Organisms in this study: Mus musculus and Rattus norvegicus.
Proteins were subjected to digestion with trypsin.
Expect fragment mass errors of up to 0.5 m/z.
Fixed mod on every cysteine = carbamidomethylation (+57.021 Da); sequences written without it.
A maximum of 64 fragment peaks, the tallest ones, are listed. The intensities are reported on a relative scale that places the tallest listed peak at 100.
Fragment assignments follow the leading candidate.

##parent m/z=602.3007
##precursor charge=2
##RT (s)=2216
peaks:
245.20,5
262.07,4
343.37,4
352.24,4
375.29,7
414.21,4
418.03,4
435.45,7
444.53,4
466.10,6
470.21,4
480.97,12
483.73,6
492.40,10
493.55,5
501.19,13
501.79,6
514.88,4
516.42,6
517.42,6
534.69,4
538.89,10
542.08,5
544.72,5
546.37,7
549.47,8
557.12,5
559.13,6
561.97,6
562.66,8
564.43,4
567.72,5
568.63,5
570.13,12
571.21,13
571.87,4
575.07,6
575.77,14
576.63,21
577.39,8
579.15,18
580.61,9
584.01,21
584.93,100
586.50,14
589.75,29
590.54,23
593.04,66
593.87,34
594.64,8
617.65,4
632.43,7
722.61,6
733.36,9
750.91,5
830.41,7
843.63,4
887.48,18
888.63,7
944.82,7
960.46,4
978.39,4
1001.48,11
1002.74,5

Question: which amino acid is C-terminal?
Arginine (R).

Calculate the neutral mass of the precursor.
Result 1202.587 Da; calc: (m/z − 1.00728) × 2.

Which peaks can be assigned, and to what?
y2 = 262.07, y3 = 375.29, y5 = 517.42, y6 = 632.43, y7 = 733.36, y9 = 887.48, y11 = 1001.48, y11(2+) = 501.19, b5 = 414.21, y2-NH3 = 245.20, y11-H2O(2+) = 492.40, p-H2O(2+) = 593.04, y9 M+1 = 888.63

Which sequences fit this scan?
{"TTGGPGTDAALSR": 0.99}

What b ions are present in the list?
b5.

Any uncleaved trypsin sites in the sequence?
There are none.

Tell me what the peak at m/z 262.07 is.
m/z 262.07 is due to y2, that is, the last 2 residues (SR), charge 1+.

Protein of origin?
Dendrin (Ddn, Q80TS7, Mus musculus), residues 337 to 349.